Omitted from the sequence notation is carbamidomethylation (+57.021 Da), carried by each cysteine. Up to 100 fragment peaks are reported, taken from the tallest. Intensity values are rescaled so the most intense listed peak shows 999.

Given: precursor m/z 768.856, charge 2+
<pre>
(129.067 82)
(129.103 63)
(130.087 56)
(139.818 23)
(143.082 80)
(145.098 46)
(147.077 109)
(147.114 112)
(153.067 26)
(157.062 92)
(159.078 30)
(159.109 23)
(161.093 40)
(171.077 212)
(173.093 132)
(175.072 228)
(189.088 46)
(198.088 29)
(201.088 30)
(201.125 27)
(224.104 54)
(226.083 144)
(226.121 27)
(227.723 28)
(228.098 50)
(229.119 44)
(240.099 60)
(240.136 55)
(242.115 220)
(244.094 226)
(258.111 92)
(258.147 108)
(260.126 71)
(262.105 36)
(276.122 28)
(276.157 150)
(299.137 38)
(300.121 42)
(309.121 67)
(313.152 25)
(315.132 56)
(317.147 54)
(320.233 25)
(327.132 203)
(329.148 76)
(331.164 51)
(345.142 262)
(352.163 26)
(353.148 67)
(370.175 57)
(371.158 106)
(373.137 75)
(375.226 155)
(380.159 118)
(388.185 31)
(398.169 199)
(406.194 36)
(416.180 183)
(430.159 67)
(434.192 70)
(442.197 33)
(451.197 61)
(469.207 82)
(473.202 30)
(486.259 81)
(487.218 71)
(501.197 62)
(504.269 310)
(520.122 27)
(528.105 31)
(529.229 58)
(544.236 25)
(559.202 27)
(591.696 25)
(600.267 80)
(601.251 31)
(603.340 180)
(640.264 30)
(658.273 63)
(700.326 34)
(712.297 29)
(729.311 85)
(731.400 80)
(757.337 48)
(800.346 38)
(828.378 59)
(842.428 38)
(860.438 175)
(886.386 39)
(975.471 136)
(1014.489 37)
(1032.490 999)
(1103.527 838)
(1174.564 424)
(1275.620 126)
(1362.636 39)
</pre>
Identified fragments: 129.067 (AG internal), 129.103 (y(1)-H2O), 130.087 (y(1)-NH3), 143.082 (AA internal), 145.098 (TA-CO internal), 147.077 (a(2)), 147.114 (y(1)), 157.062 (b(2)-H2O), 161.093 (ST-CO internal), 171.077 (ST-H2O internal), 173.093 (TA internal), 175.072 (b(2)), 189.088 (ST internal), 201.125 (VE-CO internal), 229.119 (VE internal), 240.099 (EQ-H2O internal), 242.115 (STA-H2O internal), 244.094 (b(3)-H2O), 258.111 (EQ internal), 258.147 (y(2)-H2O), 260.126 (STA internal), 262.105 (b(3)), 276.122 (SST internal), 276.157 (y(2)), 315.132 (AAGD internal), 331.164 (STAA internal), 345.142 (b(4)-H2O), 373.137 (DEQ internal), 375.226 (y(3)), 406.194 (a(5)), 416.180 (b(5)-H2O), 430.159 (GDEQ internal), 434.192 (b(5)), 486.259 (y(4)-H2O), 487.218 (b(6)-H2O), 504.269 (y(4)), 544.236 (b(7)-H2O), 603.340 (y(5)), 731.400 (y(6)), 842.428 (y(7)-H2O), 860.438 (y(7)), 975.471 (y(8)), 1014.489 (y(9)-H2O), 1032.490 (y(9)), 1103.527 (y(10)), 1174.564 (y(11)), 1275.620 (y(12)), 1362.636 (y(13))
ID: SSSTAAGDEQVEVEK (99%)
Modifications: none; Chemical formula: C61H101N17O29; Monoisotopic mass: 1535.6951 Da; Share of listed intensity explained: 72%; Cleavages seen: 13 of 14; Order not shown by the fragments: none

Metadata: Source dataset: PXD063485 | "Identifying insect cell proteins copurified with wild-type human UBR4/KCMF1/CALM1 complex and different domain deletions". Taxon: Trichoplusia ni. The peptides result from digestion with trypsin. Data were collected with HCD fragmentation on Orbitrap Exploris 480.